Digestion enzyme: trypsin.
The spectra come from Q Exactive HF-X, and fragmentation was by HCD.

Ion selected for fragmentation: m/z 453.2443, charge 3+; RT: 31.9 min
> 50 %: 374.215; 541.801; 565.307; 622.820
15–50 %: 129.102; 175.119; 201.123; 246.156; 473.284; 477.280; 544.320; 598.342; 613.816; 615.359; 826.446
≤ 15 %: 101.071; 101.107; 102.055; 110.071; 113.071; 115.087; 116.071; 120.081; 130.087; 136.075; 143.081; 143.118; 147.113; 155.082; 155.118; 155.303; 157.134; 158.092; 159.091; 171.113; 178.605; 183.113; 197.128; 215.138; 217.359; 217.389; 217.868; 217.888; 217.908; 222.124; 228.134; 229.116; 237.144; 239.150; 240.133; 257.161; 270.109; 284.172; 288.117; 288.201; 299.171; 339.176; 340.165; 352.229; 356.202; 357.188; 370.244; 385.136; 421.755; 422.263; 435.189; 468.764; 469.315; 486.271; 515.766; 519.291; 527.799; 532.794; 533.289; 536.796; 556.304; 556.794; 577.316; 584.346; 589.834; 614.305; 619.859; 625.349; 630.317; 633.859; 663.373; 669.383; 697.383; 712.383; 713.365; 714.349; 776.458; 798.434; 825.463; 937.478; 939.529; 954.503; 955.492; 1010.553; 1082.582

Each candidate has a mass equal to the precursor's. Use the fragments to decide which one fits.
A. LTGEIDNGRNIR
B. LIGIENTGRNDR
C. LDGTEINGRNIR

It is C, LDGTEINGRNIR.

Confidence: confident
Marked peaks: 175.119 is y1, 288.201 is y2, 615.359 is y5, 421.755 is y7++, 486.271 is y8++, 536.796 is y9++, 565.307 is y10++, 622.820 is y11++, 229.116 is b2, 158.092 is y1-NH3, 598.342 is y5-NH3, 712.383 is y6-NH3, 825.463 is y7-NH3, 954.503 is y8-NH3, 527.799 is y9-H2O++, 556.304 is y10-H2O++, 556.794 is y10-NH3++, 613.816 is y11-H2O++, 614.305 is y11-NH3++, 201.123 is a2, 270.109 is int(GTE-H2O), 288.117 is int(GTE), 102.055 is imm(E)
Probably mixed in: KQLVAREQEIAAVQAR (4+), giving 246.156 is y2, 257.161 is b2, 370.244 is b3, 374.215 is y3, 469.315 is b4, 473.284 is y4, 544.320 is y5